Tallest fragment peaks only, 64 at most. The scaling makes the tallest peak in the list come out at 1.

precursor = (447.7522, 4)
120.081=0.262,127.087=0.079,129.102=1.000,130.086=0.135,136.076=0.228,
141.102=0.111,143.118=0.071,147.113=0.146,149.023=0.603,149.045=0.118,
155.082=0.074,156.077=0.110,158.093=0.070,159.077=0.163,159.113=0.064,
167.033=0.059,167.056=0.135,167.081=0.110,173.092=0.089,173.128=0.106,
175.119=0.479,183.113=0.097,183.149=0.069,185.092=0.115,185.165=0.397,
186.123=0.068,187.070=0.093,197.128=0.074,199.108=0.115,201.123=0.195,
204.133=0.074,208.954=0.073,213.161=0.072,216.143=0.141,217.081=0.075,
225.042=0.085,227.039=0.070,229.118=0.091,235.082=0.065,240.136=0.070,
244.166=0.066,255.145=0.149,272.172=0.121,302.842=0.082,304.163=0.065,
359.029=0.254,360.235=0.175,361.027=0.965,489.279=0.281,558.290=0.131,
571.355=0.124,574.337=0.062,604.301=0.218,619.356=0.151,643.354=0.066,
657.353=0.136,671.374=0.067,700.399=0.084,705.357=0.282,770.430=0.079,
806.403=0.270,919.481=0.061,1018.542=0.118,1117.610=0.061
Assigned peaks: 175.119 = y1 +R, 360.235 = y3 +GK, 489.279 = y4 +E, 604.301 = y5 +D, 705.357 = y6 +T, 806.403 = y7 +T, 919.481 = y8 +I, 1018.542 = y9 +V, 1117.610 = y10 +V, 213.161 = b2 +VL, 671.374 = b7, 770.430 = b8 +V, 158.093 = y1-NH3, 185.165 = a2
Peptide matches:
- VLDAGSKVVITTDEGKR	99%
Mods: none
Molecular formula: C76H134N22O27
Precursor mass error: +0.5 ppm
Backbone bonds with an ion: 10 of 16
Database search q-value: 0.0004
Order not shown by the fragments: V1-L2, D3-K7, G15-K16

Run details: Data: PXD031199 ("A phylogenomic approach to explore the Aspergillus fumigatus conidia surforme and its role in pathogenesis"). Trypsin shaving of the conidial surface of four Aspergillus species (A. fumigatus, A. fischeri, A. oerlinghausenensis, A. lentulus) in resting and swollen (4 h germinated) conidia. The aim is to find surface proteins unique to A. fumigatus. Three biological replicates per species. Experimental condition: material: conidial surface peptides (trypsin shaving); medium: potato dextrose agar. Digestion of the proteins employed trypsin. The spectra were recorded on Q Exactive HF.